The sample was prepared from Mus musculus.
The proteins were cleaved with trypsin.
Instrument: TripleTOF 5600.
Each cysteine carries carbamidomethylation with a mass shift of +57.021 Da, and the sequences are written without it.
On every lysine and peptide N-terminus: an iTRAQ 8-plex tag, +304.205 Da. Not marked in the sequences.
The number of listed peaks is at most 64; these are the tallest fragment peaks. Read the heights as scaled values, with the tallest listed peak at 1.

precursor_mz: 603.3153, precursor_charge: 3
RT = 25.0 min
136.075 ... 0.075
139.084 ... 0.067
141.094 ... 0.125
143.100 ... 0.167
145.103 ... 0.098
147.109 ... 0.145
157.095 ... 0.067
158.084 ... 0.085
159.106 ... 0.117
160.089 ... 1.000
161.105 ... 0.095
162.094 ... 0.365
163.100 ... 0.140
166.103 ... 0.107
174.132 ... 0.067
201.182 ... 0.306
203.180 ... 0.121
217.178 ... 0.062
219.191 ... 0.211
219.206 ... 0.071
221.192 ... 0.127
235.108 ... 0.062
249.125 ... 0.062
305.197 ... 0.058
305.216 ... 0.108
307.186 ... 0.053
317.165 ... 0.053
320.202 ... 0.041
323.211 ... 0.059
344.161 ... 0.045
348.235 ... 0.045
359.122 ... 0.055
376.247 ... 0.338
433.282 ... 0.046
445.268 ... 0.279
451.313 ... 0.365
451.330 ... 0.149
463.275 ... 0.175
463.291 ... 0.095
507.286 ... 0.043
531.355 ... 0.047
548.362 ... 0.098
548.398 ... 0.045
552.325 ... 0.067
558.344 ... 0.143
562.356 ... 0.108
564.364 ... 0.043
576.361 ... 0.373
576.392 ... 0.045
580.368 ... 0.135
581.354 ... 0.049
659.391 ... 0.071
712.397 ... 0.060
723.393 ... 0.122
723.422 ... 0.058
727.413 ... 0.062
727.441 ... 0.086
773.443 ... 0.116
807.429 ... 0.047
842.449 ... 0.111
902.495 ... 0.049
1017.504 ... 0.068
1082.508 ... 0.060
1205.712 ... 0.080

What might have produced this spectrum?
ASLM(+15.99)NEDFEK (firm)

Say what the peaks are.
b1+ = 376.25; b2-H2O+ = 445.27; y1+ = 451.31; b2+ = 463.28; a3+ = 548.36; b3-H2O+ = 558.34; b3+ = 576.36; b4+ = 723.39; y3+ = 727.41; b5-CH4SO+ = 773.44; y4+ = 842.45; b7-CH4SO+ = 1017.50

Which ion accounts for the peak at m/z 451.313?
For m/z 451.313, the assignment is y1+: the last residue (K), charge 1+.

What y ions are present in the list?
y1, y3 and y4.